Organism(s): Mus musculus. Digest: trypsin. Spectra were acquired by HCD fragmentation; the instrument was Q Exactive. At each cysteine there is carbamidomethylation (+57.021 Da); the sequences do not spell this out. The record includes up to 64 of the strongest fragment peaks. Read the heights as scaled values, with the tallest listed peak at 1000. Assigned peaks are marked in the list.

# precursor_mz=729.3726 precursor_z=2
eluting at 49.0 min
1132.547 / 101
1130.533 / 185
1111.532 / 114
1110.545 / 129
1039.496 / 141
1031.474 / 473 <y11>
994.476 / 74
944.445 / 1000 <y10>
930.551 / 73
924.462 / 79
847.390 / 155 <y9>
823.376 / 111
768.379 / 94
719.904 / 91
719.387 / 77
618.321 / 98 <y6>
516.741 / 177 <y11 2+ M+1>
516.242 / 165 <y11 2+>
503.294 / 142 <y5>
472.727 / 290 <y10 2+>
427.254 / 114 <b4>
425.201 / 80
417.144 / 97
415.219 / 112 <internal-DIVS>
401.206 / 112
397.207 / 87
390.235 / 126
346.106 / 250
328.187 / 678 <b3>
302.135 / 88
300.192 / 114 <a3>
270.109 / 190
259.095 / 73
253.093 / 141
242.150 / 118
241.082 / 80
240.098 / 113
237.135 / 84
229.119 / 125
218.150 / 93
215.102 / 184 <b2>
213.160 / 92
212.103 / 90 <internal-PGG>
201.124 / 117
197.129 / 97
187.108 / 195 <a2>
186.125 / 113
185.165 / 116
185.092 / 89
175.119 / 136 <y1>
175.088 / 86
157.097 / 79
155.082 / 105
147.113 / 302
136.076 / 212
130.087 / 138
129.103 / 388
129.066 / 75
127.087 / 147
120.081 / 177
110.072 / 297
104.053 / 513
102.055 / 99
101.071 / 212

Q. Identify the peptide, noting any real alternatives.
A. VDIVSPGGDN[Deamidated]AGSLR [0.99]